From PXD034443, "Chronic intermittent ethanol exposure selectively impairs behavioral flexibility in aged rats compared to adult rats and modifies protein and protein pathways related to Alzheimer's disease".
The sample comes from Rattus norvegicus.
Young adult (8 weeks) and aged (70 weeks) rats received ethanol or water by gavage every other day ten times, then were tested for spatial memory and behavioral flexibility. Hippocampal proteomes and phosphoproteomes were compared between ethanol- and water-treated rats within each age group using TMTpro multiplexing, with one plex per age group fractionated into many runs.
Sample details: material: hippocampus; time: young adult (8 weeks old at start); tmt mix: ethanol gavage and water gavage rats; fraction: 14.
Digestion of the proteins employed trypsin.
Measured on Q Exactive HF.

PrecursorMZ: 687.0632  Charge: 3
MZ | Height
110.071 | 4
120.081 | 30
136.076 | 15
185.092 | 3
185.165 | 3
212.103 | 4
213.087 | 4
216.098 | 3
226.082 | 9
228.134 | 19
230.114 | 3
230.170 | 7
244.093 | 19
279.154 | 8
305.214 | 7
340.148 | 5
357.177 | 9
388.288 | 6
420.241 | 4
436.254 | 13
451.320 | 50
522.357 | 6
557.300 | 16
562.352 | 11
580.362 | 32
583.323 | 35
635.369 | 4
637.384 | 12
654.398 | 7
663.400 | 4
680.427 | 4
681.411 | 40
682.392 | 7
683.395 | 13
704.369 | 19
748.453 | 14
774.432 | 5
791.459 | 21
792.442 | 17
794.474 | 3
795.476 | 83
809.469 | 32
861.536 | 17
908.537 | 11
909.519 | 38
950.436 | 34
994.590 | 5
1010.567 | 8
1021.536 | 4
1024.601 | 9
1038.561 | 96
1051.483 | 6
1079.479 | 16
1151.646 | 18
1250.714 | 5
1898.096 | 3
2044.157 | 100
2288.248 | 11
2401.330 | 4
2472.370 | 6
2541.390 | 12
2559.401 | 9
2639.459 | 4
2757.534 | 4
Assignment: (+304.21)-MFVLNELVQTEK(+304.21) (high)
PTMs: a TMTpro tag on the N-terminus and a TMTpro tag on K12
Elemental formula: C81[13C]14H157N17[15N]4O26S
Calculated monoisotopic mass: 2058.1680 Da
Error: -0.1 ppm
Matched intensity: 62%
Backbone bonds with an ion: 11 of 11
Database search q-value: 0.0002
Organism: Rattus norvegicus
Residues the ladder does not order: none
Peak identities:
m/z 451.320: y1+
m/z 580.362: y2+
m/z 681.411: y3+
m/z 809.469: y4+
m/z 908.537: y5+
m/z 436.254: b1+
m/z 583.323: b2+
m/z 682.392: b3+
m/z 795.476: b4+
m/z 909.519: b5+
m/z 1038.561: b6+
m/z 1151.646: b7+
m/z 1250.714: b8+
m/z 562.352: y2-H2O+
m/z 663.400: y3-H2O+
m/z 791.459: y4-H2O+
m/z 792.442: y4-NH3+
m/z 1021.536: b6-NH3+
m/z 654.398: a3+
m/z 1010.567: a6+
m/z 212.103: int QT-H2O
m/z 216.098: int NE-CO
m/z 226.082: int NE-H2O
m/z 228.134: int LN
m/z 230.114: int QT
m/z 244.093: int NE
m/z 357.177: int LNE
m/z 120.081: imm F
m/z 305.214: whole tag